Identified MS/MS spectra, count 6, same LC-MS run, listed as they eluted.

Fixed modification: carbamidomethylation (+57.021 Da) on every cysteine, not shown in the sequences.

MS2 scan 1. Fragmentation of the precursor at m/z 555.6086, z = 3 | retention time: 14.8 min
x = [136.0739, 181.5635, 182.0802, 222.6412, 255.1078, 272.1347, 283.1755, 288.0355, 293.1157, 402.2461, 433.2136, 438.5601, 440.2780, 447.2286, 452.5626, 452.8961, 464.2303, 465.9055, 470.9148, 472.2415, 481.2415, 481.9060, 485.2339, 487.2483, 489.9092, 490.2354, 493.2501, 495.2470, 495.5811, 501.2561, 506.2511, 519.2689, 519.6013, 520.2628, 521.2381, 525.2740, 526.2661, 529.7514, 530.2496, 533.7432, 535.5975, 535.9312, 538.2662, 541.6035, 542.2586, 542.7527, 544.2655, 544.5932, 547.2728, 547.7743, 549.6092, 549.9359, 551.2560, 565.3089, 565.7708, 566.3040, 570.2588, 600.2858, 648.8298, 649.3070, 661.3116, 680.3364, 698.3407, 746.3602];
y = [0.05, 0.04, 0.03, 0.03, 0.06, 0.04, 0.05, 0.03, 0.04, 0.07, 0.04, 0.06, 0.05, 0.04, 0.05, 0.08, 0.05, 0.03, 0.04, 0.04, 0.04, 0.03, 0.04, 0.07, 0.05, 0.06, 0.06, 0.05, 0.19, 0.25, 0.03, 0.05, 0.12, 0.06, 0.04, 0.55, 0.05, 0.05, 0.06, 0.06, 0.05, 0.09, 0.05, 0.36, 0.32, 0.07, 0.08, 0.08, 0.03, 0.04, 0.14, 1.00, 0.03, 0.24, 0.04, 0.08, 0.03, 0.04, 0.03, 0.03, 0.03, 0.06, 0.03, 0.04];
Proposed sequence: RNRCQNRDVRQY
Certainty: 0.90
Taxon: Homo sapiens | Observed mass: 1663.804 Da | Order not shown by the fragments: R1-R7, R10-Q11
Labelled peaks: 136.0739 imm(Y); 182.0802 y1; 293.1157 y2-NH3; 493.2501 b7++; 549.6092 precursor-H2O+++; 549.9359 precursor-NH3+++; 565.3089 y4; 570.2588 b4-NH3; 600.2858 b9++; 680.3364 y5; 746.3602 y11-NH3++

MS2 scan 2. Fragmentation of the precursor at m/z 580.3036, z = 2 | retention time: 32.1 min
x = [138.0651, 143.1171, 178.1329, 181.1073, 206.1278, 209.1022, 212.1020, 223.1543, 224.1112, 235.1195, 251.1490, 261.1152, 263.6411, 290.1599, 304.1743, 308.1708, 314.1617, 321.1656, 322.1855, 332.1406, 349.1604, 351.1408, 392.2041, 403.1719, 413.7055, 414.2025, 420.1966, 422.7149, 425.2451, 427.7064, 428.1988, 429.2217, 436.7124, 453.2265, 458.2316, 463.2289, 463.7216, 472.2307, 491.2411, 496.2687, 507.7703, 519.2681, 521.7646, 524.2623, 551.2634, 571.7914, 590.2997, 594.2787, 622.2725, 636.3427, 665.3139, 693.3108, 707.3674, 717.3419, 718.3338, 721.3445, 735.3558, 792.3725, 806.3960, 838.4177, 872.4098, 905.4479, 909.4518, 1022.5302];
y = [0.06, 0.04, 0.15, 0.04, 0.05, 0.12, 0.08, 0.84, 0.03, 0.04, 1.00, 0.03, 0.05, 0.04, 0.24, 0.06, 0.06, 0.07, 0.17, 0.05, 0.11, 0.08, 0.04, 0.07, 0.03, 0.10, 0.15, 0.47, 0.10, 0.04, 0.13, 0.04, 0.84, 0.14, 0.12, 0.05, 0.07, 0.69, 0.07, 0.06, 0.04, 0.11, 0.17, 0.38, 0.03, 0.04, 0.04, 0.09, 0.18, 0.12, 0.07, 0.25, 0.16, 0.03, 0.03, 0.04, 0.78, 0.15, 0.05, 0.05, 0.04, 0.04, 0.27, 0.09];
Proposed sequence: HLAMAPNHAVV
Certainty: 0.99
Taxon: Homo sapiens | Observed mass: 1158.593 Da | Order not shown by the fragments: P6-N7
Labelled peaks: 181.1073 internal-HA-CO; 209.1022 internal-HA; 212.1020 internal-PN; 223.1543 a2; 251.1490 b2; 304.1743 b3-H2O; 308.1708 internal-HAV; 322.1855 b3; 349.1604 internal-PNH; 420.1966 internal-APNH; 425.2451 y4; 427.7064 b8-H2O++; 428.1988 b8-NH3++; 436.7124 b8++; 453.2265 b4; 463.2289 b9-H2O++; 463.7216 b9-NH3++; 472.2307 b9++; 496.2687 a5; 519.2681 internal-PNHAV; 521.7646 b10++; 524.2623 b5; 571.7914 precursor-NH3++; 636.3427 y6; 707.3674 y7; 717.3419 b7-H2O; 718.3338 b7-NH3; 735.3558 b7; 838.4177 y8; 872.4098 b8; 909.4518 y9; 1022.5302 y10

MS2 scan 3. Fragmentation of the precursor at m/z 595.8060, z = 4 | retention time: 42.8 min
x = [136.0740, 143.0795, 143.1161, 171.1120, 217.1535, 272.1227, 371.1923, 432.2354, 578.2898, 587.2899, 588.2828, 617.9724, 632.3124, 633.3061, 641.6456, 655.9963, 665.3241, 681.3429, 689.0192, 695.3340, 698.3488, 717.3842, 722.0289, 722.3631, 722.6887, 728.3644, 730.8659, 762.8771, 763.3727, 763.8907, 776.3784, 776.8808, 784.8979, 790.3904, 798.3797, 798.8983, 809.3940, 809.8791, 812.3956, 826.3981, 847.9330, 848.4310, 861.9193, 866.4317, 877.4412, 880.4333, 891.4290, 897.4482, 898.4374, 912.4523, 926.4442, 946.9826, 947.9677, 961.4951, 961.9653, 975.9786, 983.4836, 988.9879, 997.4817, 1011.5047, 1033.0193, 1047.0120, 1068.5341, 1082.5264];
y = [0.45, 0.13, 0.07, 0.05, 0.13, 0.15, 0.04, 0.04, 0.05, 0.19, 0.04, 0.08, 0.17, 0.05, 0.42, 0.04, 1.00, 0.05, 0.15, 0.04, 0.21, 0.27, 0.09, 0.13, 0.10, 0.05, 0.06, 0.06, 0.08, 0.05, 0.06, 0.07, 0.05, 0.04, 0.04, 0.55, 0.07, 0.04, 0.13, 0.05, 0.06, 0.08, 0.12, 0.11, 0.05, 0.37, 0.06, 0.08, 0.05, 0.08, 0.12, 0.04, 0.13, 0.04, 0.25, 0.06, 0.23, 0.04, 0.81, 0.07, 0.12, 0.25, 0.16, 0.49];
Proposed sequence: AAEVYGTERQPRTHYYAVAVV
Certainty: 0.90
Taxon: Homo sapiens | Observed mass: 2379.195 Da | Order not shown by the fragments: Y5-H14
Labelled peaks: 136.0740 imm(Y); 143.0795 b2; 171.1120 internal-AV; 217.1535 y2; 272.1227 b3; 371.1923 b4; 587.2899 b15+++; 641.6456 b16+++; 665.3241 b17+++; 698.3488 b18+++; 722.0289 b19+++; 722.3631 b19+++ iso1; 790.3904 b14-NH3++; 798.8983 b14++; 880.4333 b15++; 961.9653 b16++; 997.4817 b17++; 1047.0120 b18++; 1082.5264 b19++

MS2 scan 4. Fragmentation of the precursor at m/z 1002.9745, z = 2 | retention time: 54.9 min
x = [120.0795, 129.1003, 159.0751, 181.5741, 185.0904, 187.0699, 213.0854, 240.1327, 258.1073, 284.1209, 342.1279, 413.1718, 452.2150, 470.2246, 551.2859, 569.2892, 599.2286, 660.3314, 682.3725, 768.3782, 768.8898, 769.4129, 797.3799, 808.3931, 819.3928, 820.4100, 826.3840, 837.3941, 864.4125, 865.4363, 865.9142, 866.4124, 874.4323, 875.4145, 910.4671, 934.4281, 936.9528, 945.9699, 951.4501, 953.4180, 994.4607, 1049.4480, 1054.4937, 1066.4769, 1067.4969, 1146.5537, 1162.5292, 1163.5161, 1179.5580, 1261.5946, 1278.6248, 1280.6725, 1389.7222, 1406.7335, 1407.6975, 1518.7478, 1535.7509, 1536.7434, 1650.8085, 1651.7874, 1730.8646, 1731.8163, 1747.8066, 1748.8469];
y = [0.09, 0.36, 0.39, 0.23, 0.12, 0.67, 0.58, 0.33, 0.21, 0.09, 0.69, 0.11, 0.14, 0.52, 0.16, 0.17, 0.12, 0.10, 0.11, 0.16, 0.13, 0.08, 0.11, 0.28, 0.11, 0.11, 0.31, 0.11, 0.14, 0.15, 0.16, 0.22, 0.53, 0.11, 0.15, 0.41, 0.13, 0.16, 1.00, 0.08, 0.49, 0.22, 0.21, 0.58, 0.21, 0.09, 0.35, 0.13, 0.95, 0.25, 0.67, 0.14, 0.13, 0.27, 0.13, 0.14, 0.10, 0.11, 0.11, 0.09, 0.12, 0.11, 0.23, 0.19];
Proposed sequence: DAAPDEKVLDSGFREIEN
Certainty: 0.99
Taxon: Homo sapiens | Observed mass: 2003.934 Da | Order not shown by the fragments: D1-A2, G12-F13, R14-E17
Labelled peaks: 120.0795 imm(F); 159.0751 a2; 185.0904 internal-PD-CO; 187.0699 b2; 213.0854 internal-PD; 240.1327 internal-AAP; 258.1073 b3; 284.1209 internal-APD; 342.1279 internal-PDE; 470.2246 internal-PDEK; 569.2892 internal-PDEKV; 599.2286 b6; 660.3314 y5; 682.3725 internal-PDEKVL; 768.3782 y13++; 808.3931 b8-H2O; 826.3840 b8; 864.4125 y7; 865.4363 y15-H2O++; 865.9142 y15-NH3++; 866.4124 y15-NH3++ iso1; 874.4323 y15++; 934.4281 y8-NH3; 936.9528 b17++; 951.4501 y8; 994.4607 precursor-NH3++; 1049.4480 y9-NH3; 1054.4937 b10; 1066.4769 y9; 1162.5292 y10-NH3; 1179.5580 y10; 1261.5946 y11-NH3; 1278.6248 y11; 1389.7222 y12-NH3; 1406.7335 y12; 1518.7478 y13-NH3; 1535.7509 y13; 1536.7434 y13 iso1; 1650.8085 y14

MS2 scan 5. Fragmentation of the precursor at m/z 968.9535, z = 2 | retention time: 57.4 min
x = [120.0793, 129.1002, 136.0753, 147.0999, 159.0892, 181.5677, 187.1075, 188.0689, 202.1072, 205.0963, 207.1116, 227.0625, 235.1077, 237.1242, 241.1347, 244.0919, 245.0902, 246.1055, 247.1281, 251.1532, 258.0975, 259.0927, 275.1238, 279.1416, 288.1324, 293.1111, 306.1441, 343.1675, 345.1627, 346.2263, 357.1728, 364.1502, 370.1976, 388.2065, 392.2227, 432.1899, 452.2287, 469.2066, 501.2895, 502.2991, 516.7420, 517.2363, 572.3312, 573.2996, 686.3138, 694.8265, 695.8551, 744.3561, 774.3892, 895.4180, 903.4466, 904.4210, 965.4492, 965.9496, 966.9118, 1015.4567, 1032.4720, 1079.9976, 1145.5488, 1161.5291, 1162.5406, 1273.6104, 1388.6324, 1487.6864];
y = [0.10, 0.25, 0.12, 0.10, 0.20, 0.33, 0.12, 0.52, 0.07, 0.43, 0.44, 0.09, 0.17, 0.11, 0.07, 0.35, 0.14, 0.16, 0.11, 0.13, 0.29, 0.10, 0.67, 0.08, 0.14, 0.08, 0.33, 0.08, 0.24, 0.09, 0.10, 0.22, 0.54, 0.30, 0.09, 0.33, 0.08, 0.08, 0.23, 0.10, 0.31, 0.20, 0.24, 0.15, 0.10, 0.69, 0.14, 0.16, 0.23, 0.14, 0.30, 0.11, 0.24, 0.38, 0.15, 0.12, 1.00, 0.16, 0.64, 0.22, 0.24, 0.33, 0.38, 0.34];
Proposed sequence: HHLLASDEEIQDVSGTW
Certainty: 0.99
Observed mass: 1935.892 Da | Order not shown by the fragments: S6-D7, S14-G15
Labelled peaks: 159.0892 imm(W); 187.1075 internal-VS; 205.0963 y1; 244.0919 internal-QD; 246.1055 internal-SGT; 247.1281 a2; 259.0927 internal-EE; 275.1238 b2; 288.1324 y2-H2O; 306.1441 y2; 357.1728 internal-IQD; 370.1976 b3-H2O; 388.2065 b3; 432.1899 y4-H2O; 501.2895 b4; 516.7420 b9++; 572.3312 b5; 686.3138 b12-NH3++; 694.8265 b12++; 744.3561 b13++; 774.3892 b7; 903.4466 b8; 1032.4720 b9; 1145.5488 b10; 1273.6104 b11; 1388.6324 b12; 1487.6864 b13

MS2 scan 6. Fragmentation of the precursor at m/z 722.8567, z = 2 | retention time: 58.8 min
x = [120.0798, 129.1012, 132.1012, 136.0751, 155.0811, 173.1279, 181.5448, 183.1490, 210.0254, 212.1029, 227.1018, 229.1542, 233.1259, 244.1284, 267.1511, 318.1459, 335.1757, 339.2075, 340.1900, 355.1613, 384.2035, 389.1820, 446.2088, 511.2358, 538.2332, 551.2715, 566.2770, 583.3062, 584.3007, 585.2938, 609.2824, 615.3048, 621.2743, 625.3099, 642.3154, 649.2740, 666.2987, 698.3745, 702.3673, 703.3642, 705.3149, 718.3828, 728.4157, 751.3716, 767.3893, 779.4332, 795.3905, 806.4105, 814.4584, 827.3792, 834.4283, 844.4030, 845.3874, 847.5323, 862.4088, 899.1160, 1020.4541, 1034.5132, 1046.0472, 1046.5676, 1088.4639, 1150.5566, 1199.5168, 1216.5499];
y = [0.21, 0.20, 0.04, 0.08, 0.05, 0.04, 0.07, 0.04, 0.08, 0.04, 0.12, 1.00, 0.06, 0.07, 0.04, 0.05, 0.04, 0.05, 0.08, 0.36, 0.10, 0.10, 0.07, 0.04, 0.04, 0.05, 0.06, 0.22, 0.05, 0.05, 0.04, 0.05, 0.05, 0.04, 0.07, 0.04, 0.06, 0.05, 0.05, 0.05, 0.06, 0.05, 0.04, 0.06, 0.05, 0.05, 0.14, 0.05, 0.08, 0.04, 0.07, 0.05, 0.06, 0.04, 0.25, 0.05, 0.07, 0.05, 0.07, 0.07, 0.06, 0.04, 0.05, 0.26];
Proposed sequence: GYGPYQPVPEQPL
Certainty: 0.90
Taxon: Homo sapiens | Observed mass: 1443.699 Da | Order not shown by the fragments: G1-Y5, P7-V8, P9-Q11
Labelled peaks: 132.1012 y1; 136.0751 imm(Y); 155.0811 internal-GP; 227.1018 internal-PE; 229.1542 y2; 318.1459 internal-YGP; 340.1900 y3-NH3; 355.1613 internal-PEQ; 389.1820 internal-PYQ; 538.2332 b5; 566.2770 y5-NH3; 583.3062 y5; 649.2740 b6-NH3; 666.2987 b6; 779.4332 y7; 844.4030 b8-H2O; 845.3874 b8-NH3; 862.4088 b8; 1150.5566 y10-NH3; 1199.5168 b11-NH3; 1216.5499 b11

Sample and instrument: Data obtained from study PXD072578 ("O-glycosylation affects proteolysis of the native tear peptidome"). Sample origin: Homo sapiens. Endogenous (native) tear fluid peptides were profiled to characterise circulating O-glycopeptides and how O-glycan proximity affects proteolytic cleavage. Tear fluid from two individual donors and one pooled sample was analysed label-free without enzymatic digestion. The peptides were analyzed without enzymatic digestion. MS/MS on Orbitrap Eclipse, fragmentation by HCD.